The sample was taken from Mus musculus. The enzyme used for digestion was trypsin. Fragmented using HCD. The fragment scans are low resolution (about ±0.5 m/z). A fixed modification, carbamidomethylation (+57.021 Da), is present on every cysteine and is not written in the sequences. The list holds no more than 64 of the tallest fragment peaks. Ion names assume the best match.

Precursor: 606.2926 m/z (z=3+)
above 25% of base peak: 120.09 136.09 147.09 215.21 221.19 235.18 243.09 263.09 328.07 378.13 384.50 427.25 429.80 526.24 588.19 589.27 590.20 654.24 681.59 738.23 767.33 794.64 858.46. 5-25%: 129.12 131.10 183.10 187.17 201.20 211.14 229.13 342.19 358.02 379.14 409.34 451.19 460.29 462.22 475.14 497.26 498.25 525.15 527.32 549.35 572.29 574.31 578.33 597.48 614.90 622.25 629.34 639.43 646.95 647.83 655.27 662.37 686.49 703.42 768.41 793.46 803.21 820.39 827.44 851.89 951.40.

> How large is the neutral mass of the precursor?
1815.856 Da, i.e. (m/z − 1.00728) × 3.

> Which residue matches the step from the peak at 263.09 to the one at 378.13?
The spacing comes out at 115.04. That corresponds to aspartate (D), residue mass 115.03.

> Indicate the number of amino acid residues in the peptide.
The peptide has 15 residues.

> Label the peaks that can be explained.
y3 379.14; y4 526.24; y5 654.24; y6 767.33; y11(2+) 646.95; y14(2+) 827.44; b2 263.09; b3 378.13; b4 525.15; b5 622.25; b8 951.40; b13(2+) 793.46; a2 235.18; immonium F 120.09; immonium Y 136.09; y4 isotope 527.32; y5 isotope 655.27; y6 isotope 768.41

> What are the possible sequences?
YVDFPITDVLQM[Oxidation]M[Oxidation]GR [99%]

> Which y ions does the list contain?
y3, y4, y5, y6, y11 and y14.